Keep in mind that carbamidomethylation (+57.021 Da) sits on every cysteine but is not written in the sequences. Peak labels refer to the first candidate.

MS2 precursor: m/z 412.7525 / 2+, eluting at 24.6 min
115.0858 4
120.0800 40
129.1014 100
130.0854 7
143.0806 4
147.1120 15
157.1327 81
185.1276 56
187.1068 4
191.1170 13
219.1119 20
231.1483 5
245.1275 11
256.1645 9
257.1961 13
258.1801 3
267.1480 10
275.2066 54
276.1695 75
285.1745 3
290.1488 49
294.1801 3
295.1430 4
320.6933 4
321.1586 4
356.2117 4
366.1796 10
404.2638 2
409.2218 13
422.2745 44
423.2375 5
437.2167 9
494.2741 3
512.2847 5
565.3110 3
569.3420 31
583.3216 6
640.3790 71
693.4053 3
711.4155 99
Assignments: y1 +K 147.1120 | y2 +K 275.2066 | y3 +F 422.2745 | y4 +F 569.3420 | y4++ 285.1745 | y5 +A 640.3790 | y5++ 320.6933 | y6 +A 711.4155 | y6++ 356.2117 | b2 +IA 185.1276 | b3 +A 256.1645 | y1-H2O 129.1014 | y1-NH3 130.0854 | y2-H2O 257.1961 | y2-NH3 258.1801 | y3-H2O 404.2638 | a2 157.1327 | internal AA-CO 115.0858 | internal AA 143.0806 | internal AF-CO 191.1170 | internal AF 219.1119 | internal FF-CO 267.1480 | internal FK 276.1695 | internal AAF 290.1488 | internal FF 295.1430 | internal AFF 366.1796 | internal FFK 423.2375 | internal AAFF 437.2167 | internal AFFK 494.2741 | immonium F 120.0800
Peptide: IAAFFKK (99%)
Calculated mass: 823.4956 Da
Precursor error: -6.3 ppm
Cleavages seen: 6 of 6
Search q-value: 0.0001
Protein: N-acetyltransferase domain-containing protein (Fjoh_0103, A5FNS4)
Observed mass: 823.490 Da

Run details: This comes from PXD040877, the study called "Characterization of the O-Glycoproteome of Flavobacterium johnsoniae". Sampled organism(s): Flavobacterium johnsoniae UW101. Experimental condition: strain: UW101; material: soluble fraction; extract: SDS-PAGE gel bands, trypsin digest. Protein digestion was performed with trypsin. Data were collected on Orbitrap Fusion Lumos.